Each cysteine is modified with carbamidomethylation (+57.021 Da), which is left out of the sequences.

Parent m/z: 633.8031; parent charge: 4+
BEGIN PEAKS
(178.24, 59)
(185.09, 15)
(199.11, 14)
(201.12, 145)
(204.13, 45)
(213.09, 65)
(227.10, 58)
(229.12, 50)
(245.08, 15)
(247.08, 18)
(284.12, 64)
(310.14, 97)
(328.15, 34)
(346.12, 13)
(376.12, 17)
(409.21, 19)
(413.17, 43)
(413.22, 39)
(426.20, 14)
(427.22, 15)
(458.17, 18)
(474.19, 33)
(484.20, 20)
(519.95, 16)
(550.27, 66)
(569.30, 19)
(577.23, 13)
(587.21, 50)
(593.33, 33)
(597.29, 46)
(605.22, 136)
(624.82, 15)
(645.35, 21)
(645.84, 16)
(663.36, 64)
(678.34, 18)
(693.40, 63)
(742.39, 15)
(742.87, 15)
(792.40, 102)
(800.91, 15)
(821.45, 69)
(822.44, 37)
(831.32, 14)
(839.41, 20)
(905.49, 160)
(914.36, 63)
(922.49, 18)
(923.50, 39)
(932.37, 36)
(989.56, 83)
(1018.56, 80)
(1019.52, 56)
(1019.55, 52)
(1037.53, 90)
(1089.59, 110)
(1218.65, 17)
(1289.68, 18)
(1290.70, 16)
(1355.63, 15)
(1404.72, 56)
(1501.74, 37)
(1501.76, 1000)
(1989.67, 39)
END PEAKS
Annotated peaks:
internal PD-28: 185.09
internal PE-28: 199.11
internal TV: 201.12
internal PD: 213.09
internal PE: 227.10
internal DE: 245.08
b2: 247.08
internal PDA: 284.12
internal PET-18: 310.14
internal PET: 328.15
internal DET: 346.12
b3: 376.12
internal PDAE: 413.17
y3: 413.22
internal PETV: 427.22
internal PDAEA: 484.20
y4: 550.27
b6-18: 587.21
internal PDAEAL: 597.29
b6: 605.22
y11(2+): 645.35
y5: 663.36
y13-18(2+): 742.39
y13-17(2+): 742.87
y6: 792.40
y14(2+): 800.91
b8: 831.32
y7: 905.49
b9-18: 914.36
b9: 932.37
y8: 1018.56
y19-18(2+): 1019.52
y9: 1089.59
y10: 1218.65
y11: 1289.68
y12: 1404.72
y13: 1501.76
Assignment: MDETGAPETVPDAEALLELHHEK
Confidence: 99%
Alternatives: n/a
Modified residues: none | Precursor mass error: -0.7 ppm | Bonds covered: 16 of 22 | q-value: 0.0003 | Protein: Spectrin beta chain, non-erythrocytic 1 isoform X1 (LOC113507246, A0A7E5WZP3) | Taxon: Trichoplusia ni | Precursor neutral mass: 2531.183 Da | Residues whose order the peaks leave open: M1-D2, T4-A6, P7-E8, H21-K23

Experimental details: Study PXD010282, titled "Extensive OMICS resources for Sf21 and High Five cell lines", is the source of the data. The study's record names Spodoptera frugiperda and Trichoplusia ni. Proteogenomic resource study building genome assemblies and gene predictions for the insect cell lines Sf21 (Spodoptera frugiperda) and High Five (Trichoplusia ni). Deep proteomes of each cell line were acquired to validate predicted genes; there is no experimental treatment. The proteins were cleaved with trypsin. Charge deconvolution was applied to those fragments whose charge was readable.